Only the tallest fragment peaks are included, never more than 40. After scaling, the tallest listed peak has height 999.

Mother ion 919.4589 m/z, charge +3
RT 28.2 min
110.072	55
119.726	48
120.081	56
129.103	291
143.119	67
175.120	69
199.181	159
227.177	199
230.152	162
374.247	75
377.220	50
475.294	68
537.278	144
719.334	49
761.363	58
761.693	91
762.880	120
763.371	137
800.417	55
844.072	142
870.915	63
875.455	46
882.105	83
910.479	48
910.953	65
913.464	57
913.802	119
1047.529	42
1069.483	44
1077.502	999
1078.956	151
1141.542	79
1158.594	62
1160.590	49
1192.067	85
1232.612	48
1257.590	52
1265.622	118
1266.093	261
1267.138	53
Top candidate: IIFTKPNSDTDGRVIGQMMDGYAAR (90%)
Modified residues: none
Formula: C118H190N34O38S2
Calculated mass: 2755.3422 Da
Explained intensity: 58%
From protein: Exo-alpha-sialidase (DEACI_2063, A0A8S0Y4R9)
Protein positions: 242-266
Organism: Acididesulfobacillus acetoxydans
Measured neutral mass: 2755.355 Da
Order not shown by the fragments: P6-D9, T10-D11, G12-D20, G21-A24
Explained peaks:
110.072	55 <none>
119.726	48 <none>
120.081	56 <imm(F)>
129.103	291 <none>
143.119	67 <none>
175.120	69 <y1>
199.181	159 <a2>
227.177	199 <b2>
230.152	162 <int TK>
374.247	75 <b3>
377.220	50 <int FTK>
475.294	68 <b4>
537.278	144 <y5>
719.334	49 <none>
761.363	58 <none>
761.693	91 <none>
762.880	120 <y14++>
763.371	137 <none>
800.417	55 <none>
844.072	142 <y23+++>
870.915	63 <y16++>
875.455	46 <none>
882.105	83 <none>
910.479	48 <none>
910.953	65 <none>
913.464	57 <parent-H2O+++>
913.802	119 <parent-H2O+++ M+1>
1047.529	42 <none>
1069.483	44 <none>
1077.502	999 <y20++>
1078.956	151 <none>
1141.542	79 <y21++>
1158.594	62 <none>
1160.590	49 <none>
1192.067	85 <y22++>
1232.612	48 <b11>
1257.590	52 <none>
1265.622	118 <none>
1266.093	261 <none>
1267.138	53 <none>

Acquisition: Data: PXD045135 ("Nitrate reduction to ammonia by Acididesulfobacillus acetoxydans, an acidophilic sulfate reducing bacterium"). Material from Acididesulfobacillus acetoxydans was analysed. Experimental condition: strain: DSM 29876; material: cells; medium: anoxic basal medium with glycerol and yeast extract; time: mid-exponential phase; treatment: nitrate as electron acceptor (20 mM nitrate). The peptides result from digestion with trypsin. Measured on Orbitrap Exploris 480 (HCD).